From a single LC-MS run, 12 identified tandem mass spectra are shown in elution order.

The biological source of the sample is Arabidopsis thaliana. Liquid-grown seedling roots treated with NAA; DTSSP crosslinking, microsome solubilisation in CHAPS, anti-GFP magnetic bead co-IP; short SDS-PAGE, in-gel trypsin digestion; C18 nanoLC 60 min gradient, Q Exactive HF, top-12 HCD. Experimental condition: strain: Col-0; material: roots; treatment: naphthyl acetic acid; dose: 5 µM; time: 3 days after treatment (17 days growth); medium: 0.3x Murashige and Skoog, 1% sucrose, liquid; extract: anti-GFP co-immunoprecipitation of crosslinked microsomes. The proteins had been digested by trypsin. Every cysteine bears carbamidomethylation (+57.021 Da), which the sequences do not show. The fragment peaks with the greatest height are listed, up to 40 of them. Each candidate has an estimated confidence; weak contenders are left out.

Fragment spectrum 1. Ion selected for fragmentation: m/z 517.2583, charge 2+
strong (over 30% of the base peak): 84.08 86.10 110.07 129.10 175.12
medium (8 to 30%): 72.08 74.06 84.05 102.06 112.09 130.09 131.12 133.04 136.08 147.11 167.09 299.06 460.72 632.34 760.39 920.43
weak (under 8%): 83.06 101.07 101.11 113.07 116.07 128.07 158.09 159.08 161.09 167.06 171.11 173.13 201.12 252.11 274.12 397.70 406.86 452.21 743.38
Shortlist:
  ICQDVKDR [confident]
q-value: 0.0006
Measured neutral mass: 1032.502 Da
Peak identities: 86.10 -> Imm-L/I, 84.08 -> Imm-K-NH3, 175.12 -> y1, 72.08 -> Imm-V, 460.72 -> y7^2, 760.39 -> y6, 84.05 -> Imm-Q-NH3, 920.43 -> y7, 632.34 -> y5, 133.04 -> Imm-C(cam), 112.09 -> Imm-R-NH3, 101.07 -> Imm-Q, 274.12 -> b2, 743.38 -> y6-NH3, 158.09 -> y1-NH3, 452.21 -> y7-NH3^2, 101.11 -> Imm-K

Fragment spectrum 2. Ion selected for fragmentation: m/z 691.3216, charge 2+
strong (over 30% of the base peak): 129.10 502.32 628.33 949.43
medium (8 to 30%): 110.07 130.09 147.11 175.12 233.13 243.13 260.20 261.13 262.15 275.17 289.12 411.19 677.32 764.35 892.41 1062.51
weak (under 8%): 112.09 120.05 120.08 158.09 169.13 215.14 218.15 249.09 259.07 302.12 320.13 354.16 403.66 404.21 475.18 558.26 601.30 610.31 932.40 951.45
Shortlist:
  ATM(ox)LGQSTNAESR [confident]
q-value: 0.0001
Measured neutral mass: 1380.629 Da
Peak identities: 949.43 -> y9, 764.35 -> y7, 175.12 -> y1, 1062.51 -> y10, 262.15 -> y2, 892.41 -> y8, 677.32 -> y6, 320.13 -> b3, 302.12 -> b3-H2O, 932.40 -> y9-NH3, 558.26 -> y5-H2O, 112.09 -> Imm-R-NH3, 158.09 -> y1-NH3

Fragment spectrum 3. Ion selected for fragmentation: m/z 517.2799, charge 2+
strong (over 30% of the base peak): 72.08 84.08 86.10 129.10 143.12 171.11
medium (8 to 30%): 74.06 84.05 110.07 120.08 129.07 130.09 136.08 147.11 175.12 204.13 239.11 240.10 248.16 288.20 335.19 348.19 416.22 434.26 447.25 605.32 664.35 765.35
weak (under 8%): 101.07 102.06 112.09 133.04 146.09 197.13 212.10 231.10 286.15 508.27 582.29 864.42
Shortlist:
  QQITEVSTK [confident]
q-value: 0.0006
Measured neutral mass: 1032.545 Da
Peak identities: 72.08 -> Imm-V, 86.10 -> Imm-L/I, 84.08 -> Imm-K-NH3, 129.10 -> y1-H2O, 84.05 -> Imm-E-H2O, 335.19 -> y3, 147.11 -> y1, 664.35 -> y6, 240.10 -> b2-NH3, 434.26 -> y4, 130.09 -> y1-NH3, 74.06 -> Imm-T, 239.11 -> b2-H2O, 248.16 -> y2, 101.07 -> a1, 508.27 -> prec-H2O^2, 582.29 -> b5-H2O, 102.06 -> Imm-E, 231.10 -> internal-TE
Another precursor seems to contribute: VAVCGTVGSGK/2 at m/z 517.77, with 171.11 -> b2, 204.13 -> y2, 348.19 -> y4, 447.25 -> y5, 605.32 -> y7, 765.35 -> y8, 864.42 -> y9

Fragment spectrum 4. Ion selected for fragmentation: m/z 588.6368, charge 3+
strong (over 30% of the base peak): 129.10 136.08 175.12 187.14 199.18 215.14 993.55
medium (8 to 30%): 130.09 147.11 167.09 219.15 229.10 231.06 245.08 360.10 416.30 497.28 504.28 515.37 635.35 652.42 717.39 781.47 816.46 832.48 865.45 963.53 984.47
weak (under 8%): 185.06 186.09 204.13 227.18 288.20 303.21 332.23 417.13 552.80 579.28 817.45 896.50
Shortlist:
  LLDDEGQPDEHVIRK [confident]
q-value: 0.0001
Measured neutral mass: 1762.889 Da
Peak identities: 993.55 -> y8, 199.18 -> a2, 129.10 -> y1-H2O, 497.28 -> y8^2, 781.47 -> y6, 147.11 -> y1, 652.42 -> y5, 360.10 -> internal-DDE, 130.09 -> y1-NH3, 515.37 -> y4, 416.30 -> y3, 303.21 -> y2, 227.18 -> b2, 896.50 -> y7

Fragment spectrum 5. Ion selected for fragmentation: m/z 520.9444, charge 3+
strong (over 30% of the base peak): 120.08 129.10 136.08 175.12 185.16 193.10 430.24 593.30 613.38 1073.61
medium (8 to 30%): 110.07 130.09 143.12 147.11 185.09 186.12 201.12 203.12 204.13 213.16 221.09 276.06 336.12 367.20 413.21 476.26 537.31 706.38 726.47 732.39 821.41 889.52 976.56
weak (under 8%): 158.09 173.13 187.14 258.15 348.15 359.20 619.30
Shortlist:
  IVCDPSYLPNKVR [confident]
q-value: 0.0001
Measured neutral mass: 1559.811 Da
Peak identities: 136.08 -> Imm-Y, 613.38 -> y5, 175.12 -> y1, 185.16 -> a2, 1073.61 -> y9, 976.56 -> y8, 213.16 -> b2, 276.06 -> internal-CD, 889.52 -> y7, 537.31 -> y9^2, 185.09 -> internal-PS, 158.09 -> y1-NH3, 348.15 -> internal-PSY

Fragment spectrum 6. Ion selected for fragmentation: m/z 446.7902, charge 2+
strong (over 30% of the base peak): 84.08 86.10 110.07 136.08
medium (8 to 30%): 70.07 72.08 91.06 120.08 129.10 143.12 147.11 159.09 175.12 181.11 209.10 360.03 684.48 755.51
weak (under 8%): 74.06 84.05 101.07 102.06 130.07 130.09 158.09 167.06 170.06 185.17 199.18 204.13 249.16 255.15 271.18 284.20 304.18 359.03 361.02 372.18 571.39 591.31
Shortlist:
  HALLGLIR [probable]
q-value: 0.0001
Measured neutral mass: 891.566 Da
Peak identities: 86.10 -> Imm-L/I, 110.07 -> Imm-H, 209.10 -> b2, 175.12 -> y1, 181.11 -> a2, 684.48 -> y6, 755.51 -> y7, 304.18 -> b3-H2O, 571.39 -> y5, 158.09 -> y1-NH3, 284.20 -> internal-LLG, 271.18 -> y2-NH3

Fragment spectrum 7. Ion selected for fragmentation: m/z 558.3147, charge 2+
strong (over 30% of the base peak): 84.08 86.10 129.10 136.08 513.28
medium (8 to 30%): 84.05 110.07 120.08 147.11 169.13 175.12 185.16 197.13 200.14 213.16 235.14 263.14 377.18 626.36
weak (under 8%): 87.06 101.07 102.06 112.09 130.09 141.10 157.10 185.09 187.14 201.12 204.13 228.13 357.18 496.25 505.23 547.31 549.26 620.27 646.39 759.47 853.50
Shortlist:
  YVNILPPSGR [probable]
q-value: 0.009
Measured neutral mass: 1114.615 Da
Peak identities: 86.10 -> Imm-L/I, 136.08 -> Imm-Y, 513.28 -> y5, 175.12 -> y1, 235.14 -> a2, 377.18 -> b3, 626.36 -> y6, 200.14 -> internal-NI-CO, 263.14 -> b2, 853.50 -> y8, 112.09 -> Imm-R-NH3, 185.09 -> internal-PS, 496.25 -> y5-NH3, 157.10 -> internal-PS-CO, 87.06 -> Imm-N, 228.13 -> internal-NI

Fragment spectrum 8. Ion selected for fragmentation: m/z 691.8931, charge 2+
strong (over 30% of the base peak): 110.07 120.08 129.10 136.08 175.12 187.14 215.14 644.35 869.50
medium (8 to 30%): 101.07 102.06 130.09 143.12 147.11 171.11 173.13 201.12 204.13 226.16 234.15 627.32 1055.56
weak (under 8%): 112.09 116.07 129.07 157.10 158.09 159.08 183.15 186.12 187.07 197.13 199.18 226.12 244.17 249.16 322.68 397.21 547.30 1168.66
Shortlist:
  TLLGEPKPPQFR [confident]
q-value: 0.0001
Measured neutral mass: 1381.772 Da
Peak identities: 187.14 -> a2, 120.08 -> Imm-F, 644.35 -> y5, 869.50 -> y7, 215.14 -> b2, 175.12 -> y1, 226.16 -> internal-PK, 1055.56 -> y9, 101.07 -> Imm-Q, 102.06 -> Imm-E, 143.12 -> internal-LG-CO, 171.11 -> internal-LG, 627.32 -> y5-NH3, 159.08 -> internal-GE-CO, 158.09 -> y1-NH3, 226.12 -> internal-PQ, 197.13 -> b2-H2O, 397.21 -> internal-LGEP, 112.09 -> Imm-R-NH3, 187.07 -> internal-GE, 547.30 -> y4

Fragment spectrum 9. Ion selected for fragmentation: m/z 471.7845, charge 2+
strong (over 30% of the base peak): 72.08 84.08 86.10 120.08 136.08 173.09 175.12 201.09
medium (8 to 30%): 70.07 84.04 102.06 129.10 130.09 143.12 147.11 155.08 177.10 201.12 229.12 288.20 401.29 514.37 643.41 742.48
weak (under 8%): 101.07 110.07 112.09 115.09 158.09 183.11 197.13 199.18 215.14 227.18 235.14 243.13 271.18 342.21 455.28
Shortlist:
  AEVELLLR [confident]
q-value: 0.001
Measured neutral mass: 941.554 Da
Peak identities: 86.10 -> Imm-L/I, 72.08 -> Imm-V, 173.09 -> a2, 201.09 -> b2, 175.12 -> y1, 102.06 -> Imm-E, 643.41 -> y5, 742.48 -> y6, 514.37 -> y4, 84.04 -> Imm-E-H2O, 288.20 -> y2, 201.12 -> internal-EV-CO, 401.29 -> y3, 229.12 -> internal-EV, 199.18 -> internal-LL-CO, 271.18 -> y2-NH3, 158.09 -> y1-NH3, 455.28 -> internal-VELL, 243.13 -> internal-EL, 227.18 -> internal-LL, 215.14 -> internal-EL-CO, 112.09 -> Imm-R-NH3

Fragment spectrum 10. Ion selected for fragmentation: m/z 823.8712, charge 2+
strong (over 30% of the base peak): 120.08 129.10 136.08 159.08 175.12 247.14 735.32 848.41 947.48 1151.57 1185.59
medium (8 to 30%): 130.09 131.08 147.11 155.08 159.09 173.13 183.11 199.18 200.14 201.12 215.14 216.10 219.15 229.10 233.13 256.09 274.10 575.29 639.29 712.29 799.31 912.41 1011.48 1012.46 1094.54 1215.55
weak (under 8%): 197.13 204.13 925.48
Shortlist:
  SADSAGFVLCPM(ox)YGR [confident]
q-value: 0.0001
Measured neutral mass: 1645.728 Da
Peak identities: 120.08 -> Imm-F, 136.08 -> Imm-Y, 848.41 -> b9, 175.12 -> y1, 1151.57 -> y10-CH4SO, 947.48 -> y8-CH4SO, 735.32 -> b8, 159.08 -> b2, 247.14 -> internal-FV, 219.15 -> internal-FV-CO, 575.29 -> y5-CH4SO, 912.41 -> y7, 1011.48 -> y8, 639.29 -> y5, 1094.54 -> y9-CH4SO, 274.10 -> b3, 216.10 -> internal-SAG, 131.08 -> a2, 256.09 -> b3-H2O, 799.31 -> y6, 1215.55 -> y10

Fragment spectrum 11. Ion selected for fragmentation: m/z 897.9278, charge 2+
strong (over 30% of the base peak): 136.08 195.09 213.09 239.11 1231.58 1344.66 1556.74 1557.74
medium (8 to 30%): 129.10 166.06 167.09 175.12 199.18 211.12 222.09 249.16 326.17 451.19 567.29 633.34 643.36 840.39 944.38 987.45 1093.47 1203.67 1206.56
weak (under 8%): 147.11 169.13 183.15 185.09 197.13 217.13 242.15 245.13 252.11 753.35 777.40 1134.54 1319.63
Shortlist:
  THPDIPFFSGESSFAR [confident]
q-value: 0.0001
Measured neutral mass: 1793.841 Da
Peak identities: 1231.58 -> y11, 239.11 -> b2, 1557.74 -> y14 13C, 1556.74 -> y14, 213.09 -> internal-PD, 1344.66 -> y12, 175.12 -> y1, 840.39 -> y8, 987.45 -> y9, 451.19 -> b4, 211.12 -> a2, 567.29 -> y5, 326.17 -> internal-PDI, 753.35 -> y7, 185.09 -> internal-PD-CO, 1134.54 -> y10, 217.13 -> internal-PF-CO, 245.13 -> internal-PF

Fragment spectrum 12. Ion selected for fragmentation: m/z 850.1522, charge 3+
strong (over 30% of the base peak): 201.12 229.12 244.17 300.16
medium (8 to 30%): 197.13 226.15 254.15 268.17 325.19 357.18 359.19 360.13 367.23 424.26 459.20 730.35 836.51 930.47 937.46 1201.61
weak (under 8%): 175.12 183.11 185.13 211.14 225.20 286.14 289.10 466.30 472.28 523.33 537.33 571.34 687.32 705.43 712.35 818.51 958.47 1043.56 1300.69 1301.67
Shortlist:
  DIAIGPVAVVSLLVGTLCQAVIDPK [probable]
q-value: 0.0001
Measured neutral mass: 2547.435 Da
Peak identities: 201.12 -> a2, 229.12 -> b2, 244.17 -> y2, 300.16 -> b3, 1201.61 -> y11, 930.47 -> y8, 268.17 -> internal-IGP, 226.15 -> y2-H2O, 359.19 -> y3, 360.13 -> internal-CQA, 254.15 -> internal-GPV, 367.23 -> internal-IGPV, 197.13 -> internal-PV, 459.20 -> internal-CQAV, 325.19 -> internal-GPVA, 185.13 -> internal-IA, 466.30 -> internal-PVAVV, 472.28 -> y4, 289.10 -> internal-CQ, 1043.56 -> y9, 571.34 -> y5, 1300.69 -> y12